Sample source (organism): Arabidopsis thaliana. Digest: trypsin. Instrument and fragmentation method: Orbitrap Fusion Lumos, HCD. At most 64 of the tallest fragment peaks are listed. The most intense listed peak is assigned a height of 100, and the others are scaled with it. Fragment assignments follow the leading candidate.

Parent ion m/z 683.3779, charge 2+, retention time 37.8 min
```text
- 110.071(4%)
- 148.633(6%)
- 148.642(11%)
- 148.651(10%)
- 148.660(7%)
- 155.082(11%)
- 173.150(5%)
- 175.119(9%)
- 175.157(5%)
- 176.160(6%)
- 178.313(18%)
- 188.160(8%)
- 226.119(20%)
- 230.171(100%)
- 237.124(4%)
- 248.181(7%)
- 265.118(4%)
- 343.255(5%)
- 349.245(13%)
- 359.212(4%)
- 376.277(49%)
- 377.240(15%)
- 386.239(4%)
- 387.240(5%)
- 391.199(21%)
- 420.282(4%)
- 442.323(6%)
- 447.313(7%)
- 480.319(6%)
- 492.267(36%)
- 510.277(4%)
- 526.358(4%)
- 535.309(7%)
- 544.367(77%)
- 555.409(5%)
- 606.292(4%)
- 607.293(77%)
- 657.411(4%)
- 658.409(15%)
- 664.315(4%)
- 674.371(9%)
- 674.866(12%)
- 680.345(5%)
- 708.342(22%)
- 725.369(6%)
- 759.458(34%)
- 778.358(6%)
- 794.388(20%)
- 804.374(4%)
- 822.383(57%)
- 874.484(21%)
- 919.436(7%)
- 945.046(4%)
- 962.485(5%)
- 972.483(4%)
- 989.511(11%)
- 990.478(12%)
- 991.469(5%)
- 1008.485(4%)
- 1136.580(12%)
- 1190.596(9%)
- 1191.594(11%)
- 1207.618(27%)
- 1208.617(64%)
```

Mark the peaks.
230.171 [intact tag] | 349.245 [a1] | 376.277 [y1] | 377.240 [b1] | 447.313 [y2] | 492.267 [b2] | 526.358 [y3-H2O] | 544.367 [y3] | 607.293 [b3] | 658.409 [y4] | 674.371 [precursor-H2O++] | 674.866 [precursor-NH3++] | 680.345 [a4] | 708.342 [b4] | 759.458 [y5] | 794.388 [a5] | 804.374 [b5-H2O] | 822.383 [b5] | 874.484 [y6] | 919.436 [b6] | 962.485 [a7] | 972.483 [y7-NH3] | 989.511 [y7] | 990.478 [b7]

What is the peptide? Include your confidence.
(tmt)-FDDTNPAK(tmt) 99%

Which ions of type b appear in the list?
b1, b2, b3, b4, b5, b6 and b7.

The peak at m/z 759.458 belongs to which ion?
That peak, m/z 759.458, is y5: the last 5 residues (TNPAK), charge 1+.

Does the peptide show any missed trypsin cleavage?
No missed sites.